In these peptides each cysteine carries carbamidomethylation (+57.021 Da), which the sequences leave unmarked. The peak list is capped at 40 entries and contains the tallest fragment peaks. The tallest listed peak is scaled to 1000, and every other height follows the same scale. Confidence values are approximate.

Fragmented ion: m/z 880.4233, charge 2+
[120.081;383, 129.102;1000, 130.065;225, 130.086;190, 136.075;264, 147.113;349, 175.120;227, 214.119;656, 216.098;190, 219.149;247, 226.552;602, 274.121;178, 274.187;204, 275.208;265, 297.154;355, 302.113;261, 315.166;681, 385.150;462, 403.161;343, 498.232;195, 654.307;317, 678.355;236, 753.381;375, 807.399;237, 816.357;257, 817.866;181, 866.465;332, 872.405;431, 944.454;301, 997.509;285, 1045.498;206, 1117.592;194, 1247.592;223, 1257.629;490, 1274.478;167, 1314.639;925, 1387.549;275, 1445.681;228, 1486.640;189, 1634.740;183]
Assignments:
y1 147.113
y5 654.307
y6 753.381
y7 866.465
y8 997.509
y10 1257.629
y11 1314.639
y12 1445.681
b2 214.119
b3 315.166
y1-H2O 129.102
y1-NH3 130.086
b3-H2O 297.154
NT internal 216.098
Imm-Y 136.075
Candidate: VNTMGPYMLVQESYK
Probability correct: 65%
Other possibilities: VNTMGPYMIVQESYK (30%)
The I/L forms fit the peaks equally well.
Neutral mass: 1758.832 Da

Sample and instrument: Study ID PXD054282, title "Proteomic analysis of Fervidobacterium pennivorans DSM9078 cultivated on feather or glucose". Taxon: Fervidobacterium pennivorans DSM 9078. Experimental condition: strain: DSM 9078; genome: CP003260. The protease used was trypsin. Spectra from Orbitrap Exploris 480.